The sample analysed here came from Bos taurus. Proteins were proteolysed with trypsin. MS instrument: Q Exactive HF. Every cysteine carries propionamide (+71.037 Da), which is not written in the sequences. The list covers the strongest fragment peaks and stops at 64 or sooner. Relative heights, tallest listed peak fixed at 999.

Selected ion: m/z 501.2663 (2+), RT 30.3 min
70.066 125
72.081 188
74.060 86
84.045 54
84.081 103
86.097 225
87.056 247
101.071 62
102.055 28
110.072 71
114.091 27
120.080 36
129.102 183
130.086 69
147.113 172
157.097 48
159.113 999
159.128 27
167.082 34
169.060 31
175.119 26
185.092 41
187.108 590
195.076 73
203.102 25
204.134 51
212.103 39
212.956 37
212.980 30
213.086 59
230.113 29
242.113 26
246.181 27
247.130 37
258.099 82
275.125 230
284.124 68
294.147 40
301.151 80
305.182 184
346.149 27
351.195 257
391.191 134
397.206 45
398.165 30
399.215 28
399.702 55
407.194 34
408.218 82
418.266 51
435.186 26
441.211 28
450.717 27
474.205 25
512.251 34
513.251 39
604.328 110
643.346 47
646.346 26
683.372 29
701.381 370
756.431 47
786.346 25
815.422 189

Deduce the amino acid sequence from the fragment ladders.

The neutral mass of the precursor (m/z 501.2663, 2+) is 1000.518 Da.

From the C-terminus, the y series, with water plus one proton (19.018) as its origin:
y1 147.113: +128.095 = K
y2 204.134: +57.021 = G
y3 305.182: +101.048 = T
y4 418.266: +113.084 = L/I
y? 604.328: +186.062 = maybe W, or A + D, or E + G; order not shown
y? 701.381: +97.053 = P
y? 815.422: +114.041 = N
Between the last y ion and the whole peptide (MH+): 186.10 = maybe S + V; order not shown

Start at 1.007 (a proton) and follow the b series from the N-terminus:
b2 187.108: +186.101 = maybe S + V; order not shown
b3 301.151: +114.043 = N

What the steps support is <186.101>NP<186.062>LTGK; they leave the rest open. L is written for L/I.

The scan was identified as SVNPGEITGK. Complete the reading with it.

Gap 186.101 -> SV (186.100)
Gap 186.062 -> GE (186.064)
The peptide's calculated mass is 1000.519 Da.

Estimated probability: 99%
Fragment matches: 147.113 -> y1, 204.134 -> y2, 305.182 -> y3, 418.266 -> y4, 604.328 -> y6, 701.381 -> y7, 351.195 -> y7²⁺, 815.422 -> y8, 408.218 -> y8²⁺, 187.108 -> b2, 301.151 -> b3, 129.102 -> y1-H2O, 130.086 -> y1-NH3, 683.372 -> y7-H2O, 399.215 -> y8-H2O²⁺, 399.702 -> y8-NH3²⁺, 284.124 -> b3-NH3, 159.113 -> a2, 212.103 -> int. NP, 397.206 -> int. PGEI, 398.165 -> int. NPGE, 70.066 -> P immonium, 72.081 -> V immonium, 74.060 -> T immonium, 84.045 -> E-H2O immonium, 84.081 -> K-NH3 immonium, 86.097 -> L/I immonium, 87.056 -> N immonium, 102.055 -> E immonium